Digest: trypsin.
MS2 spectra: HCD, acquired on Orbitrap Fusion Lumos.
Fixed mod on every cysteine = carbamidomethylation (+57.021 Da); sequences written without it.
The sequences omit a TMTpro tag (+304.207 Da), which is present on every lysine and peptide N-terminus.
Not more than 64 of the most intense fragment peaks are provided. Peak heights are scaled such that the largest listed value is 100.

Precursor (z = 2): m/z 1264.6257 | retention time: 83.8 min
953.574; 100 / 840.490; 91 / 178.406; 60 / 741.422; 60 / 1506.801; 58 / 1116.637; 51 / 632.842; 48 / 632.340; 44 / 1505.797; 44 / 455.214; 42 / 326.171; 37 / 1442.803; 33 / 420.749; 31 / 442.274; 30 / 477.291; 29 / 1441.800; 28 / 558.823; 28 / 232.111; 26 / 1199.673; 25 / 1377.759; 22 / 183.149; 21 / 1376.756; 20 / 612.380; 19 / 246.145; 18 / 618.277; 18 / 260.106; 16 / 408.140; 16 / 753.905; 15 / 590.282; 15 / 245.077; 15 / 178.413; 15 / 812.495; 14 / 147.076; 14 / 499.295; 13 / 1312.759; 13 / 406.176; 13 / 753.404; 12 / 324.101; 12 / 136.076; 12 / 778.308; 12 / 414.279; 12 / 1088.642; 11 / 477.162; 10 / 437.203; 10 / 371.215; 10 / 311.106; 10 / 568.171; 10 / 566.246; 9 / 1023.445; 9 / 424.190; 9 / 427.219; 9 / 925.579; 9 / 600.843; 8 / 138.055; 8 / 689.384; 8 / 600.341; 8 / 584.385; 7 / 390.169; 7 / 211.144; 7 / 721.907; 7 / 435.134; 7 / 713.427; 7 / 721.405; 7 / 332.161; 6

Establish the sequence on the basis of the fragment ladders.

Converting the precursor at m/z 1264.6257 (2+) to neutral mass gives 2527.237 Da.

y ions in order from the C-terminus, measured from water plus a proton (19.018):
y1 147.076: +128.058 = Q
y2 246.145: +99.069 = V
y3 406.176: +160.031 = C(+57.02)
y ion 1023.445: +617.269 = an unassigned stretch
Remaining mass between the last y ion and MH+: 1504.80 = an unassigned stretch

The b series is read from the N-terminus and starts from a proton (1.007):
b1 442.274: +441.267 = H with the terminal +304.21
b2 499.295: +57.021 = G
b3 612.380: +113.085 = L/I
b4 741.422: +129.042 = E
b5 840.490: +99.068 = V
b6 953.574: +113.084 = L/I
b7 1116.637: +163.063 = Y
b9 1376.756: +260.119 = a gap that could be L/I + M(+15.99), or P + Y
b10 1505.797: +129.041 = E

Reading, N- to C-terminus: HGLEVLY[260.119]E[617.269]CVQ (unresolved stretches are given as masses). Read L as L or I.

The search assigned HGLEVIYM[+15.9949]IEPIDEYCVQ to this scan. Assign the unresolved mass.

260.119 = M[+15.9949]I (calculated 260.119)
617.269 = PIDEY (calculated 617.270)
The whole peptide comes to 2527.230 Da, against 2527.237 measured.

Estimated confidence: very strong, 99%
What each peak is: 147.076 = y1 | 246.145 = y2 | 406.176 = y3 | 1023.445 = y8 | 442.274 = b1 | 499.295 = b2 | 612.380 = b3 | 741.422 = b4 | 840.490 = b5 | 953.574 = b6 | 1116.637 = b7 | 1376.756 = b9 | 1505.797 = b10 | 753.404 = b10^2 | 1199.673 = b8-64 | 1312.759 = b9-64 | 1441.800 = b10-64 | 414.279 = a1 | 584.385 = a3 | 713.427 = a4 | 812.495 = a5 | 925.579 = a6 | 1088.642 = a7 | 326.171 = internal-PID | 390.169 = internal-M[+15.9949]IE | 408.140 = internal-DEY | 424.190 = internal-IYM[+15.9949] | 455.214 = internal-EPID | 568.171 = internal-DEYC | 618.277 = internal-PIDEY | 778.308 = internal-PIDEYC | 136.076 = imm(Y) | 753.905 = b10^2+i | 1377.759 = b9+i | 1442.803 = b10-64+i | 1506.801 = b10+i